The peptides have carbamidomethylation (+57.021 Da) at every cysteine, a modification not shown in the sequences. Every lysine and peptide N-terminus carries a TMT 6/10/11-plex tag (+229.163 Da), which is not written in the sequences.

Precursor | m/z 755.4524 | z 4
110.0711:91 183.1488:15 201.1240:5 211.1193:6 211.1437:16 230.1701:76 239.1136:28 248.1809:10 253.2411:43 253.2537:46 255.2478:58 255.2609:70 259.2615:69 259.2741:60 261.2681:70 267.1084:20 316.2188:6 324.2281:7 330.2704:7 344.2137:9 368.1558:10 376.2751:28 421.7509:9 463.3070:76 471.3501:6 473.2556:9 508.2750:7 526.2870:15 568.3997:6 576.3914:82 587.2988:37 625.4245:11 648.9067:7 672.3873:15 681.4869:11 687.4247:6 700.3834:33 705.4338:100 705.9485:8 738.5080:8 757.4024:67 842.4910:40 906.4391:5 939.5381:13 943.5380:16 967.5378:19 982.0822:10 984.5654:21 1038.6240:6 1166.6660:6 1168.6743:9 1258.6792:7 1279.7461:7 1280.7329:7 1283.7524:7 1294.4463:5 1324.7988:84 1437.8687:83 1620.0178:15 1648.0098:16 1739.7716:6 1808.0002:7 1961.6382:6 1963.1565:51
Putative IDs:
1. NEGGLGPIKIPLLSDITHEISK: 99%
PTMs: only the fixed ones | Calculated monoisotopic mass: 3017.7734 Da | Precursor mass error: +2.4 ppm | Explained intensity: 68% | Bonds covered: 17 of 21
Assigned peaks: y1 (376.2751) | y2 (463.3070) | y3 (576.3914) | y4 (705.4338) | y5 (842.4910) | y5(2+) (421.7509) | y6 (943.5380) | y9 (1258.6792) | b1 (344.2137) | b2 (473.2556) | b4 (587.2988) | b5 (700.3834) | b6 (757.4024) | b8 (967.5378) | b9 (1324.7988) | b10 (1437.8687) | b12 (1648.0098) | b15 (1963.1565) | b15(2+) (982.0822) | b16(2+) (1038.6240) | y4-18 (687.4247) | a1 (316.2188) | a5 (672.3873) | a8 (939.5381) | a12 (1620.0178) | int PI-28 (183.1488) | int LS (201.1240) | int TH-28 (211.1193) | int PI (211.1437) | int TH (239.1136) | int HE (267.1084) | int IPL (324.2281) | int THE (368.1558) | int IK (471.3501) | int PLLSD (526.2870) | int PIK (568.3997) | int GPIK (625.4245) | int PIKI (681.4869) | immonium H (110.0711) | intact tag (230.1701)

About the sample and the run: Sampled organism(s): Mytilus galloprovincialis. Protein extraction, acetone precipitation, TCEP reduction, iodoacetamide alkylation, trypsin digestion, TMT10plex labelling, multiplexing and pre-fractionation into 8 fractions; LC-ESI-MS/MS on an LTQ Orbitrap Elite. Sample details: material: oocytes; multiplexed conditions: seawater control, DMSO 1.5 M, ethylene glycol 1.5 M, each cryoprotectant with flash freezing or monitored slow freezing; fraction: 7. Digestion was done with trypsin. For these measurements the instrument was LTQ Orbitrap Elite.